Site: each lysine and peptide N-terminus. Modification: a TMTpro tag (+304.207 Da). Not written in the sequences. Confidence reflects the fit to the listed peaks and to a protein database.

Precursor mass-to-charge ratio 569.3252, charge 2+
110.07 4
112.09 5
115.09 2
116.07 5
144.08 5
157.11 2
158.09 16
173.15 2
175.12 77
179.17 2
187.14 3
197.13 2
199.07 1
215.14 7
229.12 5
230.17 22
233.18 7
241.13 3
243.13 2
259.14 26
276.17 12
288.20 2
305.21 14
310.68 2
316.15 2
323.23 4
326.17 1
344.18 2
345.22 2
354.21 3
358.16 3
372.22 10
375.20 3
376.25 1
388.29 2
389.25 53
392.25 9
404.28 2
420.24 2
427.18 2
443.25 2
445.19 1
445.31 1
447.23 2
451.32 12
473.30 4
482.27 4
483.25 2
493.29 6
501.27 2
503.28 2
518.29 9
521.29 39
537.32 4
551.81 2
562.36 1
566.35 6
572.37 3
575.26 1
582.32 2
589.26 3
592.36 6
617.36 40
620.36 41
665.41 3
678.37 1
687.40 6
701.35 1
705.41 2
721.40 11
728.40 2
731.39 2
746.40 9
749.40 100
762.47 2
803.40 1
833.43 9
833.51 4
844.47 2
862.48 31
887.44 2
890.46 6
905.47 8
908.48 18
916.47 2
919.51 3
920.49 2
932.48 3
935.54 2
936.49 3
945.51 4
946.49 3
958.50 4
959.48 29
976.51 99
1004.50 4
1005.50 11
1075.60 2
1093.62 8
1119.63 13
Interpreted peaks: 112.09 is immonium R-NH3, 157.11 is y1-H2O, 158.09 is y1-NH3, 175.12 is y1, 187.14 is LT-CO internal, 197.13 is LT-H2O internal, 215.14 is LT internal, 229.12 is EV internal, 243.13 is EL internal, 259.14 is y2-NH3, 276.17 is y2, 305.21 is cleaved tag, 326.17 is ELT-H2O internal, 344.18 is ELT internal, 358.16 is EVE internal, 372.22 is y3-NH3, 389.25 is y3, 392.25 is b1, 443.25 is VELT internal, 493.29 is a2, 501.27 is y4-NH3, 503.28 is b2-H2O, 518.29 is y4, 521.29 is b2, 592.36 is a3, 617.36 is y5, 620.36 is b3, 721.40 is a4, 728.40 is y6-H2O, 731.39 is b4-H2O, 746.40 is y6, 749.40 is b4, 844.47 is b5-H2O, 862.48 is b5
Best candidate: SEVELTR
Certainty: 99%
Could also be: none
Chemical formula: C42[13C]7H85N11[15N]2O17
Share of listed intensity explained: 59%
Order not shown by the fragments: none

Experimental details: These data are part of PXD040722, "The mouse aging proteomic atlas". Source species: Mus musculus. Experimental condition: strain: C57BL/6J; genotype: wild type; mixed in run: ages 6, 15, 24 and 30 months. The protease used was trypsin. MS/MS acquired on Orbitrap Fusion Lumos.